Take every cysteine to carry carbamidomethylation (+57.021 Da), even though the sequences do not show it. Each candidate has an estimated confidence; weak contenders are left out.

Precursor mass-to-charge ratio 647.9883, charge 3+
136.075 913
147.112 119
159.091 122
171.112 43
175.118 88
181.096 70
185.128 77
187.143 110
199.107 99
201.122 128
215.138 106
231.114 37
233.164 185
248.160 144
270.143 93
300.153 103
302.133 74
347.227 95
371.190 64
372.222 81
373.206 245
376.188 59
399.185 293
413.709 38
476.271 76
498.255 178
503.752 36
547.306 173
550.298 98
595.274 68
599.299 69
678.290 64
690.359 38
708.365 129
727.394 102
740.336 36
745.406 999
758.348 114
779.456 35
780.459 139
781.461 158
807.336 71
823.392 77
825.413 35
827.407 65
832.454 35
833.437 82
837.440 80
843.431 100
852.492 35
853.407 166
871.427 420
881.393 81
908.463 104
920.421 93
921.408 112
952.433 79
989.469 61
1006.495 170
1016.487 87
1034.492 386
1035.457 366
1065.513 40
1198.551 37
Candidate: LGIEHGTYYYPTAEVTK
Assignment confidence: 99%
Monoisotopic mass: 1940.9520 Da | Error: -4.6 ppm | Share of listed intensity explained: 64% | Cleavages seen: 11 of 16 | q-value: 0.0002 | Residues the ladder does not order: L1-G2, I3-H5, G6-T7, P11-T12
Explained peaks:
immonium Y: 136.075
y1: 147.112
b2: 171.112
int(PT-H2O): 181.096
int(PT): 199.107
int(VT): 201.122
y2: 248.160
int(PTA): 270.143
int(GIE): 300.153
int(TAE): 302.133
y3: 347.227
y7++: 373.206
int(PTAE): 399.185
y4: 476.271
int(PTAEV): 498.255
y5: 547.306
b5: 550.298
int(PTAEVT): 599.299
b7-H2O: 690.359
b7: 708.365
y7-H2O: 727.394
y7: 745.406
a8: 843.431
b8: 871.427
y8: 908.463
a9: 1006.495
b9-H2O: 1016.487
b9: 1034.492

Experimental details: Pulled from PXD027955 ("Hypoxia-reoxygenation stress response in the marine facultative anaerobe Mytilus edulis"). This one is from Mytilus edulis. Conditions of this sample: material: digestive gland mitochondria; extract: phosphoprotein enrichment; treatment: normoxic control. Enzyme: trypsin. Run on Q Exactive.